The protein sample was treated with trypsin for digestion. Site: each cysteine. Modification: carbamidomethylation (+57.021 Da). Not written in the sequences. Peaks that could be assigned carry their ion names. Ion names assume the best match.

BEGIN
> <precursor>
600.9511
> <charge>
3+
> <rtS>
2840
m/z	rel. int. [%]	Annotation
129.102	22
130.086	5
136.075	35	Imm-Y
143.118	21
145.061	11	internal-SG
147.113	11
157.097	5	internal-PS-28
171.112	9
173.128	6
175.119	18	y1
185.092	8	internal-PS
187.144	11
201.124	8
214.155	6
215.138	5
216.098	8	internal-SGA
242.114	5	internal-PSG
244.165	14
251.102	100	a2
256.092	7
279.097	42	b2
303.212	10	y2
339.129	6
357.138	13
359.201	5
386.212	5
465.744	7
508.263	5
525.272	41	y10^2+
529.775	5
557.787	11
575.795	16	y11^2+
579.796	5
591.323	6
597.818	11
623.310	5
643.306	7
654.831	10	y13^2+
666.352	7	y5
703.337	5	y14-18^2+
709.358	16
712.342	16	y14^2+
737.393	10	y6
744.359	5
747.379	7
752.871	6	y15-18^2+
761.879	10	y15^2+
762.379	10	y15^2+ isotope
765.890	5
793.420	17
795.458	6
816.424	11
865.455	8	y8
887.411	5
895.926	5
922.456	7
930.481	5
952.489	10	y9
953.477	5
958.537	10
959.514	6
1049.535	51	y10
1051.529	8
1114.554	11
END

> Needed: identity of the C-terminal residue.
Arginine, symbol R.

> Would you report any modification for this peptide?
No modifications to list.

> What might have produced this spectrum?
#1 DYVDGTTPSGAAAYEKR, high, 99%